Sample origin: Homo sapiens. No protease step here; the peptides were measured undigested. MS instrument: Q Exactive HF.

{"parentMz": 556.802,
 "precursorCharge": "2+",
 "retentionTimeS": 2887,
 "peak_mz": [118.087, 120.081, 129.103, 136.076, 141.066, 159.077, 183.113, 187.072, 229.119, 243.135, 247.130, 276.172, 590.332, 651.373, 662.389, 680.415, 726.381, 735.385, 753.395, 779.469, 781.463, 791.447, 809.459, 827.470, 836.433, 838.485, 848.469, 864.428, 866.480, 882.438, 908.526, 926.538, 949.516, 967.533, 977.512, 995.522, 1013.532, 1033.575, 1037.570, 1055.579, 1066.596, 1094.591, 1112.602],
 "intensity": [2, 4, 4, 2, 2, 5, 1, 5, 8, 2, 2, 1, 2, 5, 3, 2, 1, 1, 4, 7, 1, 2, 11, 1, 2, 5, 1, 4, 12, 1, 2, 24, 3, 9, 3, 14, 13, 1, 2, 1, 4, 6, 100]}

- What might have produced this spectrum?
  GEFKKYLEV [secure, 99%]

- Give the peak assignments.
  118.09 y1; 120.08 imm(F); 136.08 imm(Y); 159.08 a2; 187.07 b2; 229.12 y2-H2O; 247.13 y2; 590.33 b5; 651.37 y5; 735.39 b6-H2O; 753.40 b6; 779.47 y6; 838.49 a7; 848.47 b7-H2O; 866.48 b7; 908.53 y7-H2O; 926.54 y7; 967.53 a8; 977.51 b8-H2O; 995.52 b8; 1037.57 y8-H2O; 1055.58 y8; 1112.60 precursor